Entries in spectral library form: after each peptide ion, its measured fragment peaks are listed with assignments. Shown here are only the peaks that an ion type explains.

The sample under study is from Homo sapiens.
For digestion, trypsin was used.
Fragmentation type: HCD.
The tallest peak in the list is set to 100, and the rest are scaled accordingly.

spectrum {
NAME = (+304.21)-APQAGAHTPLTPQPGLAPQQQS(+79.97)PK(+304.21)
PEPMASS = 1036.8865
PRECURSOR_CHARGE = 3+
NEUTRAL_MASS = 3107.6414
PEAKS
226.118 Th / 39 int. PQ
268.165 Th / 13 int. PGL
305.213 Th / 15 cleaved tag
339.202 Th / 19 int. PGLA
348.256 Th / 12 a1
354.177 Th / 15 int. PQQ
376.250 Th / 50 b1
451.319 Th / 22 y1
469.262 Th / 25 b7^2+
519.784 Th / 52 b8^2+
548.371 Th / 100 y2
549.813 Th / 14 y7-H3PO4^2+
601.361 Th / 13 b3
617.393 Th / 16 y3-H3PO4
624.853 Th / 14 b10^2+
666.372 Th / 22 b11-H2O^2+
672.397 Th / 17 b4
675.376 Th / 18 b11^2+
729.419 Th / 25 b5
787.930 Th / 19 b13^2+
800.456 Th / 56 b6
937.515 Th / 28 b7
1010.570 Th / 14 a8
1038.561 Th / 35 b8
1098.620 Th / 44 y7-H3PO4
1196.598 Th / 17 y7
1349.745 Th / 16 b11
1436.813 Th / 21 y11-H3PO4
}
Probability correct: 99%